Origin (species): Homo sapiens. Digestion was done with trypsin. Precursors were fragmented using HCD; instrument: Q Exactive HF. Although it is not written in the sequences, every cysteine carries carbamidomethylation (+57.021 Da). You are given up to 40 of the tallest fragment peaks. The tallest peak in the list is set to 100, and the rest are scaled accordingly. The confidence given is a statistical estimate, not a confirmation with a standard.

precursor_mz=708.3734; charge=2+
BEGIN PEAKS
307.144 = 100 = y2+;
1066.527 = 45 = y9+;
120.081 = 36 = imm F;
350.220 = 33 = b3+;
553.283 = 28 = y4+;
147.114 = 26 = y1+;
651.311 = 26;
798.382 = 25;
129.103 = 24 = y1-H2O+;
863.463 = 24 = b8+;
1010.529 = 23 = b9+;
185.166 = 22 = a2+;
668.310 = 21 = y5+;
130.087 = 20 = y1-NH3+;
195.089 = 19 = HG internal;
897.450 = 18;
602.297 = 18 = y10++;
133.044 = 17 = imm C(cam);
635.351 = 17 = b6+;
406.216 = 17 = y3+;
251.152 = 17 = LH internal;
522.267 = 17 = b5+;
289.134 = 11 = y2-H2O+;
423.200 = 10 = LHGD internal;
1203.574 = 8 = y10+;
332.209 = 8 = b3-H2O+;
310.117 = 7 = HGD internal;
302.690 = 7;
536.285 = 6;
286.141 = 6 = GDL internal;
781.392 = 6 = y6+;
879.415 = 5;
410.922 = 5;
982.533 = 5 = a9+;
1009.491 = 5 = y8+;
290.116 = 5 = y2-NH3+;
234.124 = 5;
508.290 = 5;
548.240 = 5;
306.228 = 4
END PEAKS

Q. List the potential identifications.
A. VLHGDLIDFVCK - secure, 99%

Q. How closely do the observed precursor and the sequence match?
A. Taking 708.3712 as the calculated m/z, the error equals +3.1 ppm.

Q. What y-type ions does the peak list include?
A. y1, y2, y3, y4, y5, y6, y8, y9 and y10.